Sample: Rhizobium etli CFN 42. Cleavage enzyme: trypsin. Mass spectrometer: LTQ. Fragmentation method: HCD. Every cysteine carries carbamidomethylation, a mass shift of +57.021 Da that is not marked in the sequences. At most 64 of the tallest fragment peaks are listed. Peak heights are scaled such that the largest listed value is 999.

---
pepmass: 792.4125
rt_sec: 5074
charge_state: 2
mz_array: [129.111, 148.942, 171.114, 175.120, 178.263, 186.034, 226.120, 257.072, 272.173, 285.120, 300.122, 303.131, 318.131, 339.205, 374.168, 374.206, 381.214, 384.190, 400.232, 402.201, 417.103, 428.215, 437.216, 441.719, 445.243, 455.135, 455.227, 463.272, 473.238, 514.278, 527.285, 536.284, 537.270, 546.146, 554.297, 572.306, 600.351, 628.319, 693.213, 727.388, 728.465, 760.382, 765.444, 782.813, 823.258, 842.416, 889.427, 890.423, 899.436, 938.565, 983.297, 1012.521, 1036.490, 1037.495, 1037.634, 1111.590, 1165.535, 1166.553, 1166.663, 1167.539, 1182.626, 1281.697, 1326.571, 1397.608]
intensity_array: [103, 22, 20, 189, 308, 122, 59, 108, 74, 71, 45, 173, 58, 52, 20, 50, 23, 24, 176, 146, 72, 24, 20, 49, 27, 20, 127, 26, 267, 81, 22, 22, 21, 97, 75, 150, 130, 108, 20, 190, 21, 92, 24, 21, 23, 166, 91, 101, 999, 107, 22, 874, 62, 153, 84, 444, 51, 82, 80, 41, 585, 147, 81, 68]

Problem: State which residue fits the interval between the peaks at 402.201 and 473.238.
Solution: The two peaks differ by 71.037; this matches alanine (A), residue mass 71.037.

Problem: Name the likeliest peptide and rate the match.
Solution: SSQVAVLGDVNNPQR
Reliability: confident

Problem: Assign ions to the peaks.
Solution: y(8) = 899.436, y(9) = 1012.521, y(11) = 1182.626, y(10) = 1111.590, b(5) = 473.238, y(6) = 727.388, y(1) = 175.120, y(3) = 400.232, b(3) = 303.131, y(7) = 842.416, b(6) = 572.306, y(12) = 1281.697, b(4) = 402.201, b(5)-H2O = 455.227, y(5) = 628.319, y(4) = 514.278, b(6)-H2O = 554.297, b(3)-H2O = 285.120, internal-PQ = 226.120, a(4) = 374.206, a(5) = 445.243, b(4)-H2O = 384.190, internal-VA = 171.114

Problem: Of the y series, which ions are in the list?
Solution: y1, y3, y4, y5, y6, y7, y8, y9, y10, y11 and y12.

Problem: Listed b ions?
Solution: b3, b4, b5 and b6.